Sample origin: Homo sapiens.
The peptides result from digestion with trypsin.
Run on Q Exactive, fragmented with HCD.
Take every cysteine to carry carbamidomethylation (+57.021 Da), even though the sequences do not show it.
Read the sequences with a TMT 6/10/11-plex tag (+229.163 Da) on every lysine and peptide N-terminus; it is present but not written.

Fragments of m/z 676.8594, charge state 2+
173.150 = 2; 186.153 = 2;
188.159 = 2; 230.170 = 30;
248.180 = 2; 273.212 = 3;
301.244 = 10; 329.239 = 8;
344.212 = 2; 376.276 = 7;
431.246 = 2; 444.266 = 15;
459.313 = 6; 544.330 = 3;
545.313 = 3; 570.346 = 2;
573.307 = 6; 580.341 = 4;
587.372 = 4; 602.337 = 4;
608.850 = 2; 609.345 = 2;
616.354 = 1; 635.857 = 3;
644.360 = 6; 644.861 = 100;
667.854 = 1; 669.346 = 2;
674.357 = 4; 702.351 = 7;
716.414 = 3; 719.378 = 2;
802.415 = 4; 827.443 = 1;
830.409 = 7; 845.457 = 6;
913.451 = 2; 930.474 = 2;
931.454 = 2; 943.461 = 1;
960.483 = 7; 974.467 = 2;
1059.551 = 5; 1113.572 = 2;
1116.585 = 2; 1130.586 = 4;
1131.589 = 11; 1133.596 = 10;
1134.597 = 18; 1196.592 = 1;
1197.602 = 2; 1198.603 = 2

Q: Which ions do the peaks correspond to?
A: parent-CH4SO 2+ 644.861, intact tag 230.170, b2 444.266, a1 301.244, b1 329.239, b4 702.351, b5 830.409, y6-CH4SO 960.483, y1 376.276, y5-CH4SO 845.457, y2-CH4SO 459.313, b3 573.307, y3-CH4SO 587.372, a5 802.415, a4 674.357, a3 545.313, y4-CH4SO 716.414, b6-CH4SO 913.451, parent-H2O 2+ 667.854

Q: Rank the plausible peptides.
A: VDEEQM(ox)K (confident)